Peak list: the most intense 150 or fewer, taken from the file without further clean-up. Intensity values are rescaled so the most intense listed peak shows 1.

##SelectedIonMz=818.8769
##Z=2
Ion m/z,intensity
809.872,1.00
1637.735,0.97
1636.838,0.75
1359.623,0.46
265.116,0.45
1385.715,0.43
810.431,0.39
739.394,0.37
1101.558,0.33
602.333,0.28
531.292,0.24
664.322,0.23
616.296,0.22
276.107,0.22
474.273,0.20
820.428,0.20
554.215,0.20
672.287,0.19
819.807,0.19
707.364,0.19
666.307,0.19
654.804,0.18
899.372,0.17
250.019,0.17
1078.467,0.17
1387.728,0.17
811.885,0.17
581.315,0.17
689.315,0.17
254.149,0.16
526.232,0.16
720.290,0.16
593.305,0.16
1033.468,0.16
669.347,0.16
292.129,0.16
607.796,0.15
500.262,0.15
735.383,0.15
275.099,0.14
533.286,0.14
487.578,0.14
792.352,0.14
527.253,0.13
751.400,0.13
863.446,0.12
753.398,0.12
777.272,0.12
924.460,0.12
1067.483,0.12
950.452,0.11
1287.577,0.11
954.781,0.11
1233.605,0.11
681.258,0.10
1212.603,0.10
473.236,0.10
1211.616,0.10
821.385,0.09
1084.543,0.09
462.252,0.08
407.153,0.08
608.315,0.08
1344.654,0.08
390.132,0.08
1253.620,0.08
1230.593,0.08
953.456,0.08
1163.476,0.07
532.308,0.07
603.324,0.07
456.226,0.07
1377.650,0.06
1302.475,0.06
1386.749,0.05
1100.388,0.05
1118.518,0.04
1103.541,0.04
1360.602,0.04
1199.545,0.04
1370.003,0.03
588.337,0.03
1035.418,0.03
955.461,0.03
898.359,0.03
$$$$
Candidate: EYNEYQAHAGPVMK
Probability: 0.99
Other possibilities: none close
Formula: C72H105N19O23S
Explained intensity: 28%
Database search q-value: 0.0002
Precursor neutral mass: 1635.739 Da
Matched peaks: 254.149 int. GPV, 265.116 a2, 275.099 b2-H2O, 390.132 b3-NH3, 407.153 b3, 474.273 y4, 531.292 y5, 602.333 y6, 681.258 b5-H2O, 739.394 y7, 809.872 p-H2O++, 810.431 y8, 898.359 b7, 1035.418 b8, 1101.558 y10, 1163.476 b10, 1230.593 y11, 1344.654 y12

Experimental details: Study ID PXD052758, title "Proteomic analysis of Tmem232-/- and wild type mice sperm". The biological source of the sample is Mus musculus. Experimental condition: material: sperm from caudal epididymis; time: 8 weeks old; multiplexed genotypes: Tmem232 knockout and wild type. Protease for the digest: trypsin. The mass spectrometer was timsTOF Pro. Charge deconvolution was applied to those fragments whose charge was readable.